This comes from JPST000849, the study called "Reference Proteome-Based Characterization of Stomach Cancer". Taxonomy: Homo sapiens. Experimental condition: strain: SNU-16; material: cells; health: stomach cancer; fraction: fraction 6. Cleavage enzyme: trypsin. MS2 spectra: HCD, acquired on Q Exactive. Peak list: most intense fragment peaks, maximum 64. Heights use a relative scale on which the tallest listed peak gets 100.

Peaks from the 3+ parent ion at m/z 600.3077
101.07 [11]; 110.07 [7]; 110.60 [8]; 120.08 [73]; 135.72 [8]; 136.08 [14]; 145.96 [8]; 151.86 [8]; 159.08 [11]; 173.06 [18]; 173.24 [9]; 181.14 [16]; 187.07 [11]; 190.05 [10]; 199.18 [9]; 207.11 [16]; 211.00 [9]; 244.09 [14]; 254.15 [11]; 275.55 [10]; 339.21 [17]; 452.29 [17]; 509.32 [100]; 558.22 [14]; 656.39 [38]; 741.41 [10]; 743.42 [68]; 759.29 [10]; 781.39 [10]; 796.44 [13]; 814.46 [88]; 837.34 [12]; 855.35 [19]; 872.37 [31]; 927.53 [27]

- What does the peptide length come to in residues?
  18 residues in total.

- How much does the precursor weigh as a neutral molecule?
  1797.901 Da, found by subtracting 1.00728 from the m/z and multiplying the difference by 3.

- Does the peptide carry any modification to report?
  Yes, a heavy SILAC label on R18.

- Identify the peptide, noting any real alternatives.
  GDADQASNILASFGLSAR[Label:13C(6)] [99%]

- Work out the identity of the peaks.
  - 101.07: imm Q
- 120.08: imm F
- 159.08: internal-AS
- 173.06: b2
- 181.14: y1
- 187.07: internal-DA
- 244.09: b3
- 339.21: y3
- 452.29: y4
- 509.32: y5
- 558.22: b6
- 656.39: y6
- 743.42: y7
- 759.29: b8
- 796.44: y8-H2O
- 814.46: y8
- 855.35: b9-NH3
- 872.37: b9
- 927.53: y9

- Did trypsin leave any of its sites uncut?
  It has none.

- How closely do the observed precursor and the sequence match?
  Calc. m/z 600.3057, error +3.3 ppm.

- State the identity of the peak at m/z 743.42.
  m/z 743.42 is assigned as y7, that is, the last 7 residues (SFGLSAR), charge 1+.

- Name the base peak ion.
  The ion y5 gives the peak at m/z 509.32; it corresponds to the last 5 residues (GLSAR), charge 1+.